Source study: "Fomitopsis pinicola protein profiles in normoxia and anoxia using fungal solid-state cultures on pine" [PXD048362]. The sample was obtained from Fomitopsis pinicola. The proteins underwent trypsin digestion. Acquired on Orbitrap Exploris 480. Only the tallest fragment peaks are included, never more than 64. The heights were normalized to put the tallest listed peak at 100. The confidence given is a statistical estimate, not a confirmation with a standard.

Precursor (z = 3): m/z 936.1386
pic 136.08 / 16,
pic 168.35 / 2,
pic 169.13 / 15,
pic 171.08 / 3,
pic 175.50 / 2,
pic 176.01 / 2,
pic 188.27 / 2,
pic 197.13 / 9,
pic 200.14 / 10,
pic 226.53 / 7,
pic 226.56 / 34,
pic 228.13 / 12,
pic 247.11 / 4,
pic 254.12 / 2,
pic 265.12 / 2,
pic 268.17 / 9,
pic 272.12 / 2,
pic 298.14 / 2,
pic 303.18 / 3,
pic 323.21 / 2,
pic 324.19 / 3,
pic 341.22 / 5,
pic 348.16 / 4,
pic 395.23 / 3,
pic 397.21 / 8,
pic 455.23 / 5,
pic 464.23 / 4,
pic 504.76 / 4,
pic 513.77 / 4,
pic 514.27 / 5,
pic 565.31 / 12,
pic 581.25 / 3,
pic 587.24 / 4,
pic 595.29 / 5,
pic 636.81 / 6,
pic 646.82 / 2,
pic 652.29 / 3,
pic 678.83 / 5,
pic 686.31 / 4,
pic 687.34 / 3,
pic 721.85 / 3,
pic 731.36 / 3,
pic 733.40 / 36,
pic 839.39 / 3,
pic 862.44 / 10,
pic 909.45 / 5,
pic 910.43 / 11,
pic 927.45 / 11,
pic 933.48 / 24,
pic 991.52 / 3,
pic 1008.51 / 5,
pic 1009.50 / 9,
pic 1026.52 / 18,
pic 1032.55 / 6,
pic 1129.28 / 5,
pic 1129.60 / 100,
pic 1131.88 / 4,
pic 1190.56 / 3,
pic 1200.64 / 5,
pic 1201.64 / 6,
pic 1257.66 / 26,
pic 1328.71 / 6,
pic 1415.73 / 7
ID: QVIASQDNAVYTTSAGAPVAEPYAVQR (confidence 0.99)
Elemental formula: C122H192N34O42 | Theoretical neutral mass: 2805.3933 Da | Matched intensity: 74% | Backbone bonds with an ion: 14 of 26 | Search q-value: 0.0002 | Protein: Catalase (FOMPIDRAFT_1147363, S8E811) | Position in protein: 5-31 | Neutral mass: 2805.394 Da
Fragment assignments:
pic 136.08 / 16 (imm Y),
pic 168.35 / 2 (unknown),
pic 169.13 / 15 (int(PV-CO)),
pic 171.08 / 3 (unknown),
pic 175.50 / 2 (unknown),
pic 176.01 / 2 (unknown),
pic 188.27 / 2 (unknown),
pic 197.13 / 9 (int(PV)),
pic 200.14 / 10 (a2),
pic 226.53 / 7 (unknown),
pic 226.56 / 34 (unknown),
pic 228.13 / 12 (b2),
pic 247.11 / 4 (int(YT-H2O)),
pic 254.12 / 2 (unknown),
pic 265.12 / 2 (int(YT)),
pic 268.17 / 9 (int(APV)),
pic 272.12 / 2 (unknown),
pic 298.14 / 2 (int(AEP)),
pic 303.18 / 3 (y2),
pic 323.21 / 2 (b3-H2O),
pic 324.19 / 3 (b3-NH3),
pic 341.22 / 5 (b3),
pic 348.16 / 4 (unknown),
pic 395.23 / 3 (b4-NH3),
pic 397.21 / 8 (int(PVAE)),
pic 455.23 / 5 (unknown),
pic 464.23 / 4 (unknown),
pic 504.76 / 4 (unknown),
pic 513.77 / 4 (unknown),
pic 514.27 / 5 (unknown),
pic 565.31 / 12 (y10++),
pic 581.25 / 3 (unknown),
pic 587.24 / 4 (unknown),
pic 595.29 / 5 (unknown),
pic 636.81 / 6 (unknown),
pic 646.82 / 2 (unknown),
pic 652.29 / 3 (unknown),
pic 678.83 / 5 (unknown),
pic 686.31 / 4 (unknown),
pic 687.34 / 3 (unknown),
pic 721.85 / 3 (unknown),
pic 731.36 / 3 (unknown),
pic 733.40 / 36 (y6),
pic 839.39 / 3 (b8-NH3),
pic 862.44 / 10 (y7),
pic 909.45 / 5 (b9-H2O),
pic 910.43 / 11 (b9-NH3),
pic 927.45 / 11 (b9),
pic 933.48 / 24 (y8),
pic 991.52 / 3 (unknown),
pic 1008.51 / 5 (b10-H2O),
pic 1009.50 / 9 (b10-NH3),
pic 1026.52 / 18 (b10),
pic 1032.55 / 6 (y9),
pic 1129.28 / 5 (unknown),
pic 1129.60 / 100 (y10),
pic 1131.88 / 4 (unknown),
pic 1190.56 / 3 (unknown),
pic 1200.64 / 5 (y11),
pic 1201.64 / 6 (y11 13C),
pic 1257.66 / 26 (y12),
pic 1328.71 / 6 (y13),
pic 1415.73 / 7 (y14)